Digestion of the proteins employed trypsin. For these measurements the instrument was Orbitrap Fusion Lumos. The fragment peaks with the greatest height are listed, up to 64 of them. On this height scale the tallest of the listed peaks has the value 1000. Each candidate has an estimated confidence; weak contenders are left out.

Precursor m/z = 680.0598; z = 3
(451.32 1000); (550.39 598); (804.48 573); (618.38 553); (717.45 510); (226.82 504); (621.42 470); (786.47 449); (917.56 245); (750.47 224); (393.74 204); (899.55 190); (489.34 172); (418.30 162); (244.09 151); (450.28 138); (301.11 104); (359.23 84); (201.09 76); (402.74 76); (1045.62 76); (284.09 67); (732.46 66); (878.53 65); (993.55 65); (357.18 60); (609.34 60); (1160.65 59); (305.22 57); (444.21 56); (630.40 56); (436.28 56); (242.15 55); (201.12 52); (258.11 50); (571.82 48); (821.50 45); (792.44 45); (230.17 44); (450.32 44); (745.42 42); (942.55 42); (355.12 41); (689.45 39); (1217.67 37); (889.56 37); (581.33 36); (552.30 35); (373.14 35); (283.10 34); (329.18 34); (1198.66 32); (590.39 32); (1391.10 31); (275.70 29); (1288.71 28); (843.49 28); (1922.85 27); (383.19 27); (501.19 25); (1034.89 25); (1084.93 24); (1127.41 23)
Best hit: (+304.21)-LAEVSLQN(+0.98)GAEAVK(+304.21) - 99%
Mods: a TMTpro tag on the N-terminus, deamidation on N8 and a TMTpro tag on K14 | Calculated monoisotopic mass: 2037.1603 Da | Bonds covered: 13 of 13 | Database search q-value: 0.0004 | Protein's organism: Bdellovibrio bacteriovorus
Assigned peaks: 451.32 y(1) | 550.39 y(2) | 275.70 y(2)++ | 621.42 y(3) | 750.47 y(4) | 821.50 y(5) | 878.53 y(6) | 993.55 y(7) | 418.30 b(1) | 489.34 b(2) | 618.38 b(3) | 717.45 b(4) | 804.48 b(5) | 917.56 b(6) | 1045.62 b(7) | 1160.65 b(8) | 1217.67 b(9) | 1288.71 b(10) | 732.46 y(4)-H2O | 402.74 y(5)-NH3++ | 552.30 y(8)-H2O++ | 609.34 y(9)-NH3++ | 786.47 b(5)-H2O | 899.55 b(6)-H2O | 590.39 a(3) | 689.45 a(4) | 889.56 a(6) | 201.09 int AE | 201.12 int SL | 242.15 int LQ | 244.09 int QN(+0.98) | 258.11 int GAE | 301.11 int QN(+0.98)G | 329.18 int SLQ | 357.18 int LQN(+0.98) | 373.14 int N(+0.98)GAE | 444.21 int SLQN(+0.98) | 305.22 whole tag